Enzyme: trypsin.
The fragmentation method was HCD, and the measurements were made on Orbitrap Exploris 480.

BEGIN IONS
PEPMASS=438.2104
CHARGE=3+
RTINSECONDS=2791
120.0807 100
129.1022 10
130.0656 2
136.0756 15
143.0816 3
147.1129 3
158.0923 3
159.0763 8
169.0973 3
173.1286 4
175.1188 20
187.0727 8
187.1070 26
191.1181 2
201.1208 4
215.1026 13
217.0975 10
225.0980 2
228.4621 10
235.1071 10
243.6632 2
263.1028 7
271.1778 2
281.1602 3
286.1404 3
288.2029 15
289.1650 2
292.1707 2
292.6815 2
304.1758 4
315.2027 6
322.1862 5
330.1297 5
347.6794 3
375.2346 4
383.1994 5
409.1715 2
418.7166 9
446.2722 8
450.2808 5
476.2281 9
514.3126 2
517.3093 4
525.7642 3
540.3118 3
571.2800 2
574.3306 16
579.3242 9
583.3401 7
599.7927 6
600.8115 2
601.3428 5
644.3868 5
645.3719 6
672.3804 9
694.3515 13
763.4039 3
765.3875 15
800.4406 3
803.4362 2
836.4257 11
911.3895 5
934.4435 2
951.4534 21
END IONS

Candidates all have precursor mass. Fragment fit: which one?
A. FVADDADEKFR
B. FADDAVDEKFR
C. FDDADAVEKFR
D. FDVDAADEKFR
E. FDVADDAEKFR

FDVDAADEKFR, labeled D. Count of matched b and y ions: 8 for A, 6 for B, 6 for C, 14 for D and 10 for E.

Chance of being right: 0.99
What each peak is: imm. F = 120.0807, internal AA = 143.0816, y1-NH3 = 158.0923, internal DA-CO = 159.0763, y1 = 175.1188, internal DA = 187.0727, internal DV-CO = 187.1070, internal DV = 215.1026, a2 = 235.1071, b2 = 263.1028, y4-H2O²⁺ = 281.1602, internal VDA = 286.1404, y2-H2O = 304.1758, y2 = 322.1862, internal DVD = 330.1297, y5²⁺ = 347.6794, y6²⁺ = 383.1994, y7²⁺ = 418.7166, y3 = 450.2808, y8²⁺ = 476.2281, y9²⁺ = 525.7642, y4 = 579.3242, y5 = 694.3515, y6 = 765.3875, y7 = 836.4257, y8 = 951.4534